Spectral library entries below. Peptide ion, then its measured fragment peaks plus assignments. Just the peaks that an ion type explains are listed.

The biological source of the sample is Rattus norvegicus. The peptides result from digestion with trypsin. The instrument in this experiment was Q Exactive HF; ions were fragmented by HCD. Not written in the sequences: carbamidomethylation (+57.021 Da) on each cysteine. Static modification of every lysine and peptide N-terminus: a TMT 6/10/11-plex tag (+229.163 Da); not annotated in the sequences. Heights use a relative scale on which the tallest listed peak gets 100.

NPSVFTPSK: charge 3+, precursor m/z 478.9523
[120.0812:82] = imm(F);
[230.1708:82] = tag ion;
[280.6843:27] = y3++;
[344.2145:19] = b1;
[376.2765:100] = y1;
[463.3095:35] = y2;
[510.2893:9] = b3-H2O;
[528.2963:25] = b3;
[560.3628:64] = y3;
[599.3729:13] = a4;
[627.3696:48] = b4;
[774.4347:22] = b5
Confidence: 0.99

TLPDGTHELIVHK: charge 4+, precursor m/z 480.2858
[110.0718:100] = imm(H);
[213.0869:7] = int(PD);
[230.1704:52] = tag ion;
[257.1710:45] = y2++;
[306.7076:10] = y3++;
[331.2188:14] = b1;
[368.8944:16] = y7+++;
[376.2760:78] = y1;
[416.3152:6] = a2;
[421.5899:10] = y9+++;
[444.3035:48] = b2;
[475.7875:10] = precursor-H2O++++;
[476.2626:12] = b7++;
[484.3123:7] = y6++;
[513.3353:55] = y2;
[531.7788:8] = b8-H2O++;
[540.7809:43] = b8++;
[552.8435:11] = y7++;
[597.3124:26] = b9++;
[612.4108:18] = y3;
[653.8639:11] = b10++;
[656.3834:34] = b4;
[713.4072:12] = b5;
[786.4611:6] = a6;
[814.4484:11] = b6
Confidence: 0.99